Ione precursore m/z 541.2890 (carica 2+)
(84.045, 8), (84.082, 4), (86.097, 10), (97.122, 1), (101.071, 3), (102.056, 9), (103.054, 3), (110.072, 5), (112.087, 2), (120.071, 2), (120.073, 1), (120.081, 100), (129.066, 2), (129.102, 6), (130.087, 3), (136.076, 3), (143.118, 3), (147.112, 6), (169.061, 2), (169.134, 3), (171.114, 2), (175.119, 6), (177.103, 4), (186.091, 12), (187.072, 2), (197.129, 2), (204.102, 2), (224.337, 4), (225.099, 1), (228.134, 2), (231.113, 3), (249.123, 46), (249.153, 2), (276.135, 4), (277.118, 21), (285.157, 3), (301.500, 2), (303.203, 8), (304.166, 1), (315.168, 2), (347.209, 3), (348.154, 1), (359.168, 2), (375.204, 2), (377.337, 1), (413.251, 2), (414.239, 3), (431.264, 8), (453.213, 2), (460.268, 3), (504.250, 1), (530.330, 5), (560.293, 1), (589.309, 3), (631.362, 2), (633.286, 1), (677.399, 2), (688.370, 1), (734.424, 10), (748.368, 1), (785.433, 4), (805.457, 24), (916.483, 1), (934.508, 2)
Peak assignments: 147.112 = y1 | 303.203 = y3 | 431.264 = y4 | 530.330 = y5 | 677.399 = y6 | 734.424 = y7 | 805.457 = y8 | 934.508 = y9 | 277.118 = b2 | 348.154 = b3 | 129.102 = y1-H2O | 130.087 = y1-NH3 | 413.251 = y4-H2O | 414.239 = y4-NH3 | 916.483 = y9-H2O | 249.123 = a2 | 129.066 = internal AG | 228.134 = internal VQ | 276.135 = internal AGF | 285.157 = internal VQG | 304.166 = internal GFV | 375.204 = internal FVQ | 84.045 = imm(E-H2O) | 84.082 = imm(K-NH3) | 101.071 = imm(Q) | 102.056 = imm(E) | 120.081 = imm(F)
Likeliest peptide: FEAGFVQGVK
Confidence in the match: 0.99
Not ruled out: nothing close
Modifications: none; Chemical formula: C51H76N12O14; Precursor error: +2.8 ppm; Cleavages seen: 8 of 9; From protein: BMP family ABC transporter substrate-binding protein (OGH68_22815, A0ABY6IAH3)

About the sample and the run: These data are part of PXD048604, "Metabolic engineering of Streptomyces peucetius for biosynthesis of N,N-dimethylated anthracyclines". The sample was prepared from Streptomyces peucetius subsp. caesius. Digestion was done with trypsin. Peptides were fragmented with HCD and the spectra were recorded on Q Exactive HF.